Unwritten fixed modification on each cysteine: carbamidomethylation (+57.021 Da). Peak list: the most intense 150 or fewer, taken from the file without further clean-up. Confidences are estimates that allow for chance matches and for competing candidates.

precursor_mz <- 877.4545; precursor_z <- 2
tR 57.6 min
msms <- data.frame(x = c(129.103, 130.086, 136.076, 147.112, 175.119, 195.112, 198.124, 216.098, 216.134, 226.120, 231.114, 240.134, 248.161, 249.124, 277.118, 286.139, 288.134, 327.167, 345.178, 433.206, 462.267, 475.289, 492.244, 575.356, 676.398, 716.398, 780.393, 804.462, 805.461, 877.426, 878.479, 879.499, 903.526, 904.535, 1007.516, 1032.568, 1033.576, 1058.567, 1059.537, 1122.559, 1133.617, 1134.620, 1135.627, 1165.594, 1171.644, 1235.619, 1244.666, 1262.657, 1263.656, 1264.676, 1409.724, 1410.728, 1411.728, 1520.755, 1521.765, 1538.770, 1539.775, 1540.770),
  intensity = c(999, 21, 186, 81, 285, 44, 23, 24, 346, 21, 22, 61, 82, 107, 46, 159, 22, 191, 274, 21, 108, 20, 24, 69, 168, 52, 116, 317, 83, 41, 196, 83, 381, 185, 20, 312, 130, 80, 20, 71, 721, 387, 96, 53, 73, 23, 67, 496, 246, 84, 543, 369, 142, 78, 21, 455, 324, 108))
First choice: SKEFETEVQTLSSIR
Reliability: 0.99
Modifications: none; Chemical formula: C75H124N20O28; Precursor mass error: +2.9 ppm; Backbone bonds with an ion: 11 of 14; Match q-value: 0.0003; Measured neutral mass: 1752.894 Da; Residues whose order the peaks leave open: S1-K2, S12-I14
Fragment assignments: 175.12 -> y1, 198.12 -> b2-H2O, 216.13 -> b2, 249.12 -> int(EF-CO), 277.12 -> int(EF), 327.17 -> b3-H2O, 345.18 -> b3, 462.27 -> y4, 492.24 -> b4, 575.36 -> y5, 676.40 -> y6, 804.46 -> y7, 805.46 -> y7 M+1, 903.53 -> y8, 904.54 -> y8 M+1, 1032.57 -> y9, 1033.58 -> y9 M+1, 1133.62 -> y10, 1134.62 -> y10 M+1, 1135.63 -> y10 M+2, 1262.66 -> y11, 1263.66 -> y11 M+1, 1409.72 -> y12, 1410.73 -> y12 M+1, 1411.73 -> y12 M+2, 1520.76 -> y13-H2O, 1521.77 -> y13-H2O M+1, 1538.77 -> y13, 1539.78 -> y13 M+1, 1540.77 -> y13 M+2

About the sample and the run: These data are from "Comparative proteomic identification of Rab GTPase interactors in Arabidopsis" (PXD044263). Species of origin: Arabidopsis thaliana. Sample details: strain: Col-0; material: roots; treatment: naphthyl acetic acid; dose: 5 µM; time: 3 days after treatment (17 days growth); medium: 0.3x Murashige and Skoog, 1% sucrose, liquid; extract: anti-GFP co-immunoprecipitation of crosslinked microsomes. Digestion of the proteins employed trypsin. The mass spectrometer was Q Exactive.